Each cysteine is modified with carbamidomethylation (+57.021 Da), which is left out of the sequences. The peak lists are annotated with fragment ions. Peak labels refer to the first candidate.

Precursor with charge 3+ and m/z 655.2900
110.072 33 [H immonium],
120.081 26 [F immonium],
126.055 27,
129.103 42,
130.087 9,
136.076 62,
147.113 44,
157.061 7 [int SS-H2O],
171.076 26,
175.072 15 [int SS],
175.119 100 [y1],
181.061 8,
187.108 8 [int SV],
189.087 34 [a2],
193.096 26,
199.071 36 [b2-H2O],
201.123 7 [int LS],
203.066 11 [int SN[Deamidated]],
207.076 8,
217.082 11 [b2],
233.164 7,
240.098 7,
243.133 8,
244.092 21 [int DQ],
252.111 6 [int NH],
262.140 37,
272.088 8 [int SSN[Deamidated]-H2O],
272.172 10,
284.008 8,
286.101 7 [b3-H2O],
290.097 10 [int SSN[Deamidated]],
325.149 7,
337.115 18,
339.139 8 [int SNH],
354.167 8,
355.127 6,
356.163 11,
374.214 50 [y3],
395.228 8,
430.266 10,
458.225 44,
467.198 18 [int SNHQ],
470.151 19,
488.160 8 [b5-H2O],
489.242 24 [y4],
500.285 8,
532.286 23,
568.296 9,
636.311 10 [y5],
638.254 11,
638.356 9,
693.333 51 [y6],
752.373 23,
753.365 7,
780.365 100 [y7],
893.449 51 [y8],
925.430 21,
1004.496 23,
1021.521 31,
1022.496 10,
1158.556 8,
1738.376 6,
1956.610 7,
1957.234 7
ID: ESSN[Deamidated]SVSNHQLSGFDQAR
Match confidence: uncertain, 60%
Also possible: ESSNSVSN[Deamidated]HQLSGFDQAR (outside chance, 20%); ESSNSVSNHQLSGFDQAR via the M+1 peak (outside chance, 5%); something else (outside chance, 15%)
Source protein: HBS1-like protein (HBS1L, Q9Y450)
Residues: 63-80
Species: Homo sapiens
Observed mass: 1962.848 Da

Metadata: Organism(s): Homo sapiens. Experimental condition: strain: HEK293T; material: cells; method: Q Exactive, data-dependent MS/MS. Proteins were subjected to digestion with trypsin. The technique used to fragment the peptides was HCD.